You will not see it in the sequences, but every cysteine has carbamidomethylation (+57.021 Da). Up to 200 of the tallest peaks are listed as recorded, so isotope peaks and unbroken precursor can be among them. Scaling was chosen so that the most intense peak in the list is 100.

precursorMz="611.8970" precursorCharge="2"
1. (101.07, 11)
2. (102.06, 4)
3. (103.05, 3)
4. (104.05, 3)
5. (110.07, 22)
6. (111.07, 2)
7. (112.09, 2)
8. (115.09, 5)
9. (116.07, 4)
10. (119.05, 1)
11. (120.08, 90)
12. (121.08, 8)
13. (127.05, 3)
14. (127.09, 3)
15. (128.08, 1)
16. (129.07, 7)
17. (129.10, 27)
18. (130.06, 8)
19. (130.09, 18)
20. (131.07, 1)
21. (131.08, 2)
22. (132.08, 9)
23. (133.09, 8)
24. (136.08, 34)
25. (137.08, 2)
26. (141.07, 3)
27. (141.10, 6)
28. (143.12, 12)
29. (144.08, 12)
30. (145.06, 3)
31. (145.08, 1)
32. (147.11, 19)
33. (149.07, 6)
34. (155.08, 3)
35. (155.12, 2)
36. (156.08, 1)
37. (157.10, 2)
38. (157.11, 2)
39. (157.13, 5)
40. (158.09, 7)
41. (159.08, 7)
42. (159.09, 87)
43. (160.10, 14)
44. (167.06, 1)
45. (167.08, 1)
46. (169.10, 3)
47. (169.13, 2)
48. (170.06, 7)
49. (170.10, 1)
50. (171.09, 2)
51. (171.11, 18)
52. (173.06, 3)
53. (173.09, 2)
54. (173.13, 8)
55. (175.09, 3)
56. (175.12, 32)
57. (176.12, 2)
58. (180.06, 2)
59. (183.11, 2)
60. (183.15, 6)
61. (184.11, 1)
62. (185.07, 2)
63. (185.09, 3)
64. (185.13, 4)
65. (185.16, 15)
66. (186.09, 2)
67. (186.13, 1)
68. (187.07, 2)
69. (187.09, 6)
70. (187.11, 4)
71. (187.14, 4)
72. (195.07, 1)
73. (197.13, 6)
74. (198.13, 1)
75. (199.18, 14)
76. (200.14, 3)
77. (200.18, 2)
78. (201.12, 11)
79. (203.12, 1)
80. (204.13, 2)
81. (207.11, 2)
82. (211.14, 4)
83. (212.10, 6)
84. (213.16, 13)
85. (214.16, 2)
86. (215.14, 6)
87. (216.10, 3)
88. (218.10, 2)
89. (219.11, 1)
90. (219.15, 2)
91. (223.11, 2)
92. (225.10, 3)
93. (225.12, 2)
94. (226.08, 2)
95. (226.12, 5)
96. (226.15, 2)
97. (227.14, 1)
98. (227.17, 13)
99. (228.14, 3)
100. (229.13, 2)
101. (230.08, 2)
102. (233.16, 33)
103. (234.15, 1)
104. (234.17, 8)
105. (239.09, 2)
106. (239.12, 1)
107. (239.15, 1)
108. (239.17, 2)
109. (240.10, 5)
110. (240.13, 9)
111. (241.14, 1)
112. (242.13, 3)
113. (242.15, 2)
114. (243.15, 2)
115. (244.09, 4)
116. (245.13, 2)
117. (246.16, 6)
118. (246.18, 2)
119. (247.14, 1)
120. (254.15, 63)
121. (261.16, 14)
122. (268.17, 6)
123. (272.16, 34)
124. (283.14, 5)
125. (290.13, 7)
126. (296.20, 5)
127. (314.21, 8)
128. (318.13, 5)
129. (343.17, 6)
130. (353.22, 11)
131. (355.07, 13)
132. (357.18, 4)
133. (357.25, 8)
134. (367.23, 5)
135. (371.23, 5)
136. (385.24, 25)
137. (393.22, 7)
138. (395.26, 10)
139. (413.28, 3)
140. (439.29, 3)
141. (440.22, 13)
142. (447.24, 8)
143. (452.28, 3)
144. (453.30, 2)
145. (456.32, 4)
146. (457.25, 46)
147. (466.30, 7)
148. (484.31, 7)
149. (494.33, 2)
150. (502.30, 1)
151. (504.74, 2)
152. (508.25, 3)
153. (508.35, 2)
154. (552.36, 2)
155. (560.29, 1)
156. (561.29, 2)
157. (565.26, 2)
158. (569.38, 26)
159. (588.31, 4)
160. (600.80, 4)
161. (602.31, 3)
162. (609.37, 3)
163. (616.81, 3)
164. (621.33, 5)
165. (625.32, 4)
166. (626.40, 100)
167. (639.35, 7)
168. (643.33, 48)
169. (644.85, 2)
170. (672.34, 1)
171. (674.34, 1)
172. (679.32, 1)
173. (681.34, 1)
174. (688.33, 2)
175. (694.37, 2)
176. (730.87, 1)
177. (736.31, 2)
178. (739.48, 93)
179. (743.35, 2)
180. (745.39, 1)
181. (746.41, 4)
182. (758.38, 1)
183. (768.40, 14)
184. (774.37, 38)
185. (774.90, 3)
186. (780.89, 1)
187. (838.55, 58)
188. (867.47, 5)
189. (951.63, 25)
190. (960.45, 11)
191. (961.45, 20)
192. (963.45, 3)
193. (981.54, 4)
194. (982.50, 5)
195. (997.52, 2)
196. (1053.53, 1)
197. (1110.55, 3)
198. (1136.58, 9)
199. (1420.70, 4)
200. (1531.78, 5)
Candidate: ASILVLGPLLAR, probability 99%
Molecular formula: C57H103N15O14
Calculated mass: 1221.7809 Da
Mass error: -1.2 ppm
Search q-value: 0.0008
Identified fragments: 175.12 -> y1, 246.16 -> y2, 569.38 -> y5, 626.40 -> y6, 739.48 -> y7, 838.55 -> y8, 951.63 -> y9, 159.08 -> b2, 272.16 -> b3, 385.24 -> b4, 484.31 -> b5, 157.11 -> y1-H2O, 158.09 -> y1-NH3, 229.13 -> y2-NH3, 609.37 -> y6-NH3, 141.07 -> b2-H2O, 254.15 -> b3-H2O, 367.23 -> b4-H2O, 466.30 -> b5-H2O, 131.08 -> a2, 357.25 -> a4, 456.32 -> a5, 268.17 -> int LGP, 296.20 -> int SIL-H2O, 314.21 -> int SIL, 395.26 -> int PLLA, 413.28 -> int SILV, 112.09 -> immonium R-NH3, 176.12 -> y1 iso1

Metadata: Enzyme: trypsin. Instrument: Q Exactive. Note that fragments of known charge are reported as if singly charged.